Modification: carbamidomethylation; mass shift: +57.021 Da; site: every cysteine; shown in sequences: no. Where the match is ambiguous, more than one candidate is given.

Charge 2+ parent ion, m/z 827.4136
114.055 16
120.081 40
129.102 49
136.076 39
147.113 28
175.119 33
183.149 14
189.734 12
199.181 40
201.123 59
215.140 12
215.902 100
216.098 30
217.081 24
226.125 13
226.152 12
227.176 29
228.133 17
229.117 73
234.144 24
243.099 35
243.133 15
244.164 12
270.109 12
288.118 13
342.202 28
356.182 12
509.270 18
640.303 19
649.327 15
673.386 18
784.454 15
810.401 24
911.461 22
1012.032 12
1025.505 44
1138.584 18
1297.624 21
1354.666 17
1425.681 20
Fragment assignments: 229.117 is b2; 201.123 is a2; 129.102 is y1-18; 1025.505 is y9; 120.081 is F immonium; 147.113 is y1; 234.144 is y2; 911.461 is y8; 1425.681 is y13; 640.303 is y5; 509.270 is y4; 1138.584 is y10; 1354.666 is y12; 288.118 is int. EAS; 270.109 is int. EAS-18
Peptide: VEASEINTGLMQFSK
Reliability: secure, 99%
Close rivals: nothing close
Molecular formula: C71H116N18O25S | Theoretical neutral mass: 1652.8080 Da | Precursor mass error: +2.8 ppm | Bond coverage: 9 of 14 | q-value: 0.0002 | Observed mass: 1652.813 Da | Residues the ladder does not order: V1-E2, S4-E5, T8-L10, Q12-F13

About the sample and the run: Peptides were generated by digestion with trypsin. The fragmentation method was HCD, and the measurements were made on Q Exactive HF-X.